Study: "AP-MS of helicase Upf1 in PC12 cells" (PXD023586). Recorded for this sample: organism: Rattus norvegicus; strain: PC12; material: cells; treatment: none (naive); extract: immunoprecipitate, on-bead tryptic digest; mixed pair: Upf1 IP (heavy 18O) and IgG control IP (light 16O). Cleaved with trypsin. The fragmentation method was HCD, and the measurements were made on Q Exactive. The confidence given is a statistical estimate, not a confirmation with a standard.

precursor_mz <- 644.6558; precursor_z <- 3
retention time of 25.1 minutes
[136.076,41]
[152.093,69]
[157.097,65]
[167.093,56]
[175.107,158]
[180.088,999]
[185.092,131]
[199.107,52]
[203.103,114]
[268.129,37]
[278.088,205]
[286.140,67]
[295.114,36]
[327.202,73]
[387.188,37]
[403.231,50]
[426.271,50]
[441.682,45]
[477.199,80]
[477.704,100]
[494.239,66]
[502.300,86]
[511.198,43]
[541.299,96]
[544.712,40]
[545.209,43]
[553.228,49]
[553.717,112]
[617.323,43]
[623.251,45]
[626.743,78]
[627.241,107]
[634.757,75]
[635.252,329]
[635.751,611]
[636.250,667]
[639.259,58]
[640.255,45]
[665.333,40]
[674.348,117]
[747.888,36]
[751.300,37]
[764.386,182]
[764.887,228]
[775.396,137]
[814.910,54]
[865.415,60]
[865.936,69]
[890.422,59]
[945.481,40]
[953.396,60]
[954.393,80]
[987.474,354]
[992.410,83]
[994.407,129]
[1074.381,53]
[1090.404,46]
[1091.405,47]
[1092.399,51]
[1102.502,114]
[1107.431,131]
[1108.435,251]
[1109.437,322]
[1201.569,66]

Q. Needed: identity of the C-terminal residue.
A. Arginine (R)

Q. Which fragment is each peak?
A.
403.231 y3 +VER
502.300 y4 +V
617.323 y5 +D
674.348 y6 +G
775.396 y7 +T
890.422 y8 +D
987.474 y9 +P
494.239 y9(2+)
1102.502 y10 +D
1201.569 y11 +V
665.333 y12(2+) +K
764.386 y14(2+) +PT
203.103 b2 +TT
945.481 b9
814.910 b16(2+)
185.092 b2-H2O
286.140 b3-H2O
387.188 b4-H2O
175.107 a2
327.202 internal-PTK
426.271 internal-PTKV
541.299 internal-PTKVD
764.887 y14(2+) M+1

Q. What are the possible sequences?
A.
#1 TTTTPTKVDPDTGDVVER (prob. 0.99)

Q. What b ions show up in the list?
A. b2, b9 and b16.

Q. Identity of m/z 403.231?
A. The signal at m/z 403.231 is annotated y3: the last 3 residues (VER), charge 1+.